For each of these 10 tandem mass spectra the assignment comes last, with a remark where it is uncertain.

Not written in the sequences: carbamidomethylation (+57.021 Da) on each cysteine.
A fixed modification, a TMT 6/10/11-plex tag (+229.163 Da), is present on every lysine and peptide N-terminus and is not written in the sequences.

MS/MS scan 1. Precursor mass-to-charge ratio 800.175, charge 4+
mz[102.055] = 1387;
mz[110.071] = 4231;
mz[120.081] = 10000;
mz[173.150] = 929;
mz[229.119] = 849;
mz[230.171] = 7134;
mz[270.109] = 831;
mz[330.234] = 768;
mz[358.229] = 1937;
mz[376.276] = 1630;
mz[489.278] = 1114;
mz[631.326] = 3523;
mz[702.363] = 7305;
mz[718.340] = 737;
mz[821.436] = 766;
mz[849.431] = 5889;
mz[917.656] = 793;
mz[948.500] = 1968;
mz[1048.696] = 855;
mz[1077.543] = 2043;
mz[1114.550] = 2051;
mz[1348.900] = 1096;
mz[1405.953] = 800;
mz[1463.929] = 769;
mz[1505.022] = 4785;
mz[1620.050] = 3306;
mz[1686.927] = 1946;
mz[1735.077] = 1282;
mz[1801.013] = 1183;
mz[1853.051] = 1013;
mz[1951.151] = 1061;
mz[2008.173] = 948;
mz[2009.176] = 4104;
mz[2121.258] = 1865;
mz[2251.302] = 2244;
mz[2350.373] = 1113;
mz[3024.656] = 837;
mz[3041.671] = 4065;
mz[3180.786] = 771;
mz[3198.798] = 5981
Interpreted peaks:
489.278	y4
1114.550	y10
718.340	b4
1686.927	b11
270.109	int. PGD
102.055	immonium E
110.071	immonium H
120.081	immonium F
230.171	tag ion
Likeliest peptide: ACEQIGLKEAQLFHPGDLQDLSNR
How sure: 60%

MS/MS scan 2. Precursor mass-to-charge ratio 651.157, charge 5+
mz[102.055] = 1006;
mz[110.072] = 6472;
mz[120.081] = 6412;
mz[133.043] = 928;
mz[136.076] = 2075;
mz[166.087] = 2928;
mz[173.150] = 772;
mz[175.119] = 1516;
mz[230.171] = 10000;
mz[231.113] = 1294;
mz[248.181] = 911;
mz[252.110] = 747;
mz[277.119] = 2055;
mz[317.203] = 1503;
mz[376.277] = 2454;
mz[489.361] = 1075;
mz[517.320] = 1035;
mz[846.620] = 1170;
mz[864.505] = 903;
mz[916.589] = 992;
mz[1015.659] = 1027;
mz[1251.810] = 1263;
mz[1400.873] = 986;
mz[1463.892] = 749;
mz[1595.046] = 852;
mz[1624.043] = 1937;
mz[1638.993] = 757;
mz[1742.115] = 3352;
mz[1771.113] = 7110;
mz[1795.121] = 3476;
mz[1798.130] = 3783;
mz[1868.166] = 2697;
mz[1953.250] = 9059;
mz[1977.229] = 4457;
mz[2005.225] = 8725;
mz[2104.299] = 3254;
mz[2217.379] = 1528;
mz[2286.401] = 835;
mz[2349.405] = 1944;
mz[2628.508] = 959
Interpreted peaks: no assignments
Likeliest peptide: unassigned

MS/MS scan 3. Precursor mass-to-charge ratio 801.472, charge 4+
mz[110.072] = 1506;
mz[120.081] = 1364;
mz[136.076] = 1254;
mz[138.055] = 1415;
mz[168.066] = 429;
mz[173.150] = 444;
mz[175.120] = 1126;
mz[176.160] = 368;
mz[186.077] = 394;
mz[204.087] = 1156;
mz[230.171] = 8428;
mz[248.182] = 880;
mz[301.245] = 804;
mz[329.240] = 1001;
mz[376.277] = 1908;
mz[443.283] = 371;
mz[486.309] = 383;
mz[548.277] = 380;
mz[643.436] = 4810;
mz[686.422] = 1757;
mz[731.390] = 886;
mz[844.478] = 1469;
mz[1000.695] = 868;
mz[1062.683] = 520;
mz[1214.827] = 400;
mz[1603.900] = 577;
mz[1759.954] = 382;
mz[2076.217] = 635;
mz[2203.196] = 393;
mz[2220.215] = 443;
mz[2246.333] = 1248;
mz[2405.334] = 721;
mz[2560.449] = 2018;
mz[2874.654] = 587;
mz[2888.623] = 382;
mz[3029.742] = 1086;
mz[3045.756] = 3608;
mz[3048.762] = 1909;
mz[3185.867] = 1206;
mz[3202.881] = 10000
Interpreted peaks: no assignments
Likeliest peptide: unknown

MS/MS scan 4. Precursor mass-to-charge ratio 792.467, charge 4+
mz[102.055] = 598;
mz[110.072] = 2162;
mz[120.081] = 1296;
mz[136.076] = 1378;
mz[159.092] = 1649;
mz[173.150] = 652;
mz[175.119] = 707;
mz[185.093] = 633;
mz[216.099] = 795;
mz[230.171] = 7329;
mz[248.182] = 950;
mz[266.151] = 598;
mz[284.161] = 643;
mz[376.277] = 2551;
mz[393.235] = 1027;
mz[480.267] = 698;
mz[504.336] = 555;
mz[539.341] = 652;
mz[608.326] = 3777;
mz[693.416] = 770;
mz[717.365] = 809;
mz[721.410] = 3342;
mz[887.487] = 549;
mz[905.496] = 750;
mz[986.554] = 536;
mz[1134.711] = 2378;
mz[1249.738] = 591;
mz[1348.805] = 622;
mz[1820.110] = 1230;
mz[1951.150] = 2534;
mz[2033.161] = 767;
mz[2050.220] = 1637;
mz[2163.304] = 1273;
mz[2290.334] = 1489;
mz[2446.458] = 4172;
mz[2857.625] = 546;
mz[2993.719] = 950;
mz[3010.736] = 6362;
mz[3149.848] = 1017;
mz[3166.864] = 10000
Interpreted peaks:
376.277	y1 +K
504.336	y2 +Q
1134.711	y5 +CLK
1249.738	y6 +D
1348.805	y7 +V
1820.110	y9 +NK
1951.150	y10 +M
2050.220	y11 +V
2163.304	y12 +L
2446.458	y15 +PSV
393.235	b1 +Y
480.267	b2 +S
608.326	b3 +Q
721.410	b4 +I
905.496	b6 +PS
2033.161	b14
887.487	b6-H2O
986.554	b7-H2O
693.416	a4
3166.864	precursor
185.093	int. PS
216.099	int. SQ
266.151	int. PSV-H2O
284.161	int. PSV
136.076	immonium Y
230.171	tag ion
Likeliest peptide: YSQIPSVLVMNKVDCLKQK
How sure: 99%
Mods: only the fixed ones
Calculated monoisotopic mass: 3165.8429 Da
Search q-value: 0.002
Taxon: Homo sapiens
Order taken from the database: P5-S6, N11-K12, C15-K17

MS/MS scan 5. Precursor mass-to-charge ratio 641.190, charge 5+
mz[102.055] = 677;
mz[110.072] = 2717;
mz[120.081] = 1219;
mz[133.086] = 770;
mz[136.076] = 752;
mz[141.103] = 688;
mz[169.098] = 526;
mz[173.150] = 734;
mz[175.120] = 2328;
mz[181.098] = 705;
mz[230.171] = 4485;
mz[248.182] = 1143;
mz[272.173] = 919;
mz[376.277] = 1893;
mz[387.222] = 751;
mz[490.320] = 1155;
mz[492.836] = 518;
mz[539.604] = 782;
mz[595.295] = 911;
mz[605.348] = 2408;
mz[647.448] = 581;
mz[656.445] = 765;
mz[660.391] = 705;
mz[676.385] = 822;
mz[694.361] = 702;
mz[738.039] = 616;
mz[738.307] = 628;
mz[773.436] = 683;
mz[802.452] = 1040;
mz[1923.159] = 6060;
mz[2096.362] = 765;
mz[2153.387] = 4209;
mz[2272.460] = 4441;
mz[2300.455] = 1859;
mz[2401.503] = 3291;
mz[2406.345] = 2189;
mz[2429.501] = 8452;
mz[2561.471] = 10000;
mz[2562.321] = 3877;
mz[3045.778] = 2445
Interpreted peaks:
376.277	y1 +K
490.320	y2 +N
605.348	y3 +D
676.385	y4 +A
773.436	y5 +P
387.222	y5^2
656.445	b10^3
2096.362	b11 +E
2153.387	b12 +G
2300.455	b13 +F
2429.501	b14 +E
2272.460	a13
2401.503	a14
102.055	immonium E
120.081	immonium F
230.171	tag ion
Likeliest peptide: TKPIPKKGTVEGFEPADNK
How sure: 99%
Mods: only the fixed ones
Calculated monoisotopic mass: 3200.9147 Da
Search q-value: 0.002
Taxon: Homo sapiens
Order taken from the database: T1-V10

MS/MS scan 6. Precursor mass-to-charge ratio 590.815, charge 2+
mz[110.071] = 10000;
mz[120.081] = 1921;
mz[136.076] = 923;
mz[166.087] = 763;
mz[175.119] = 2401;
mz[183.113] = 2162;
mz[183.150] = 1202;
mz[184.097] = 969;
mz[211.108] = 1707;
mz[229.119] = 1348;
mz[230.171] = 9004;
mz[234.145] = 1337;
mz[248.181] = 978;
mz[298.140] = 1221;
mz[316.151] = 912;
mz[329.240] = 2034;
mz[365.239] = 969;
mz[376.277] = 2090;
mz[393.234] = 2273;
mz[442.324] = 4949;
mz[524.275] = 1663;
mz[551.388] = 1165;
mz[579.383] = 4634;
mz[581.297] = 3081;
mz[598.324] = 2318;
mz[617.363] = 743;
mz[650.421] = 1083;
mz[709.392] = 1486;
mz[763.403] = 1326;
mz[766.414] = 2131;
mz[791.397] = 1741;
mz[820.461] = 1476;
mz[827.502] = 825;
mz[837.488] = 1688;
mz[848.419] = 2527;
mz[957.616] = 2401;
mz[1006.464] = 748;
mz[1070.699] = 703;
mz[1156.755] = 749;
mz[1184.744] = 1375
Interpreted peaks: no assignments
Likeliest peptide: no reliable match

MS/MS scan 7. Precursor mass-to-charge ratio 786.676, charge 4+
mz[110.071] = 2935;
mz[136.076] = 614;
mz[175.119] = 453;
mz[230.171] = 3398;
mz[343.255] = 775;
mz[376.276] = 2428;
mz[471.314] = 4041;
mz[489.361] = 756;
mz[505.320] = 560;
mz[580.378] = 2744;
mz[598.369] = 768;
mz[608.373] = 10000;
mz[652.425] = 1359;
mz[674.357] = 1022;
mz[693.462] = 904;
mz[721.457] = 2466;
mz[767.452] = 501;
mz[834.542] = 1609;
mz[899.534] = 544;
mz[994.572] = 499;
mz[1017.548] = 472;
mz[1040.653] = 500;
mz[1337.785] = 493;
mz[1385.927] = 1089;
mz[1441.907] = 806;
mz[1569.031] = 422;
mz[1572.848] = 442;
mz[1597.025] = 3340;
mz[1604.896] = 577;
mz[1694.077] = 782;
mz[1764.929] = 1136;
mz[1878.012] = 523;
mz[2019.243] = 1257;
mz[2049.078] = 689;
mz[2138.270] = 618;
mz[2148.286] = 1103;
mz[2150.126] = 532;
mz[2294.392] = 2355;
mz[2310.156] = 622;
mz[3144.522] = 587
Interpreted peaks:
376.276	y1 +K
489.361	y2 +L
652.425	y3 +Y
767.452	y4 +D
1017.548	y6 +SY
1604.896	y9 +TKE
1764.929	y10 +C
1878.012	y11 +L
2049.078	y13 +GN
2150.126	y14 +T
2310.156	y15 +C
343.255	b1 +I
471.314	b2 +Q
608.373	b3 +H
721.457	b4 +I
834.542	b5 +L
994.572	b6 +C
580.378	a3
693.462	a4
110.071	immonium H
136.076	immonium Y
230.171	tag ion
Likeliest peptide: IQHILCTGNLCTKESYDYLK
How sure: 99%
Mods: only the fixed ones
Calculated monoisotopic mass: 3142.6764 Da
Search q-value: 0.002
Taxon: Homo sapiens
Order taken from the database: G8-N9, T12-E14, S15-Y16

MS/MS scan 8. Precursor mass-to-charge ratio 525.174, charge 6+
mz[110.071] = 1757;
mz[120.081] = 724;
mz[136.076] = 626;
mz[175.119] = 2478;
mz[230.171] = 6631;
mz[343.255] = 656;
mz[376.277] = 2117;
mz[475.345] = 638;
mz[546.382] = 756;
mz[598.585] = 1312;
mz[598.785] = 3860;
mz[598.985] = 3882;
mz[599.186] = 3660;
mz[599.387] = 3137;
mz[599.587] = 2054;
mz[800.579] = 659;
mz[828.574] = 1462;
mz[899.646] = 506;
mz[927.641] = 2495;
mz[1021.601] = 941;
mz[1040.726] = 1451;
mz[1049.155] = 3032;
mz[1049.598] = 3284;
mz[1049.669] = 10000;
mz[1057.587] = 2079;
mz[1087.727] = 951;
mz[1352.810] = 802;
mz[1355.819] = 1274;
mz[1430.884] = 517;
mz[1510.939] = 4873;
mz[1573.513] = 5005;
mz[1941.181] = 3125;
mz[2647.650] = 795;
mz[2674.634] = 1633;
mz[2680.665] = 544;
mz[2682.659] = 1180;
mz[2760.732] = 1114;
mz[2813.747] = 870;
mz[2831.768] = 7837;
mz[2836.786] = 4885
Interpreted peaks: no assignments
Likeliest peptide: no reliable match

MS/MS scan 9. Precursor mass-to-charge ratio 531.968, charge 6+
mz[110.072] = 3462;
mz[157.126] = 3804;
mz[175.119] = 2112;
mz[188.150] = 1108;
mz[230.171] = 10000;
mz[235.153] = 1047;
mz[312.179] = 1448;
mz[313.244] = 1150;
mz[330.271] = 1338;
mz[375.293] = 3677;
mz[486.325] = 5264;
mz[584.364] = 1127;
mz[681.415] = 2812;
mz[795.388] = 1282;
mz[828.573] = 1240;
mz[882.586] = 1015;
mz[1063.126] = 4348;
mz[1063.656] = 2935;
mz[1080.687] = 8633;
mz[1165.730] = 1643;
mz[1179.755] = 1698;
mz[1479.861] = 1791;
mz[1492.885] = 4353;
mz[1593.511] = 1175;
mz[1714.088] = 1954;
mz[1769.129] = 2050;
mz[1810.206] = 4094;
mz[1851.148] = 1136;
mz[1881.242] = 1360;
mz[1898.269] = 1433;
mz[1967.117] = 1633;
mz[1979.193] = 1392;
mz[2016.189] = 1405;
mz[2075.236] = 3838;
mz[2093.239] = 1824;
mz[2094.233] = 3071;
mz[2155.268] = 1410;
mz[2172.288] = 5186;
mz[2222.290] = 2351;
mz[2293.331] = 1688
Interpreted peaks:
175.119	y1 +R
312.179	y2 +H
795.388	y7
828.573	b3 +LQK
1714.088	b9
1851.148	b10 +H
1979.193	b11 +Q
2094.233	b12 +D
2222.290	b13 +Q
2293.331	b14 +A
110.072	immonium H
230.171	tag ion
Likeliest peptide: LQKVQATEKHQDQAVTSSAHHR
How sure: 90%
Mods: only the fixed ones
Calculated monoisotopic mass: 3185.7626 Da
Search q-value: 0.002
Taxon: Homo sapiens
Order taken from the database: L1-K3, V4-K9, T16-H20

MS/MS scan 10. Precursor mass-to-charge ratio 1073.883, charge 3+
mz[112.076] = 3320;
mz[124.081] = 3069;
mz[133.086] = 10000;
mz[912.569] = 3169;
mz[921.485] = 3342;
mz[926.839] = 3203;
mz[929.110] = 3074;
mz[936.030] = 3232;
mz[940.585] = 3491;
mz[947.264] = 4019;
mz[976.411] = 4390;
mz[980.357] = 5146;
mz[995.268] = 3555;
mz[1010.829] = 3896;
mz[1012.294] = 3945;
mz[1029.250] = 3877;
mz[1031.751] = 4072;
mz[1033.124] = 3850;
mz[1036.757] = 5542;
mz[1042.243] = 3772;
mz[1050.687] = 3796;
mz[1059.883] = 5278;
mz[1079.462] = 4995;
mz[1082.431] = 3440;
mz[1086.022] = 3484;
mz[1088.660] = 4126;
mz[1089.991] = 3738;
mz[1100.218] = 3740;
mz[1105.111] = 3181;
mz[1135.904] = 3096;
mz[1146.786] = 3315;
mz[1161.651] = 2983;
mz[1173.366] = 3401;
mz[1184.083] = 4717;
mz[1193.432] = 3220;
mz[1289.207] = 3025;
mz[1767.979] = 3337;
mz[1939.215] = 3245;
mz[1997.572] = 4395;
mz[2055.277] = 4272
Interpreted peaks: no assignments
Likeliest peptide: no peptide assigned

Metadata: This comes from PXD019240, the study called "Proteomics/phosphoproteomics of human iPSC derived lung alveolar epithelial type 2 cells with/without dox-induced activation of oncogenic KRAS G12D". Sample: Homo sapiens. The protease used was trypsin. The mass spectrometer was Q Exactive HF-X. Processing: isotope clusters collapsed and converted to charge 1; other peaks left as measured.